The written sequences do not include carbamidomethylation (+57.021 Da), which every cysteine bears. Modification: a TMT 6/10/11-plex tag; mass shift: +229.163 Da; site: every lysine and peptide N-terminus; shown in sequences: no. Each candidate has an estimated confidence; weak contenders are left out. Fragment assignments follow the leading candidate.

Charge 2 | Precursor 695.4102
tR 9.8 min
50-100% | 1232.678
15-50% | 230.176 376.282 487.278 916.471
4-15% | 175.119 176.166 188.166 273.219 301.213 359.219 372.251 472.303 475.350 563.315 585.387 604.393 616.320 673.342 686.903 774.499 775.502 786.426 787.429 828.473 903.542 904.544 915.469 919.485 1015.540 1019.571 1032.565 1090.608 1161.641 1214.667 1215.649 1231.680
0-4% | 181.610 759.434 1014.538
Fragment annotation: y1 +K (376.282), y2 +V (475.350), y3 +E (604.393), y5 +GL (774.499), y6 +E (903.542), b1 +A (301.213), b2 +A (372.251), b3 +D (487.278), b4 +E (616.320), b5 +G (673.342), b6 +L (786.426), b7 +E (915.469), b8 +V (1014.538), a1 (273.219), p-NH3(2+) (686.903)
Ranking:
* AADEGLEVK [0.99]
Chemical formula: C55[13C]8H106N12[15N]2O20
Matched intensity: 31%
Cleavages seen: 8 of 8
Measured neutral mass: 1388.806 Da
Order not fixed by the main ion series: none

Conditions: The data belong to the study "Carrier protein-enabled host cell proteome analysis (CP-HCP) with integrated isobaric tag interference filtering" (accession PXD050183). Organism(s): Escherichia coli. Experimental condition: strain: DH5-alpha; material: cell lysate digest; medium: LB broth. The enzyme used for digestion was trypsin. Acquisition details: instrument Orbitrap Fusion, fragmentation HCD.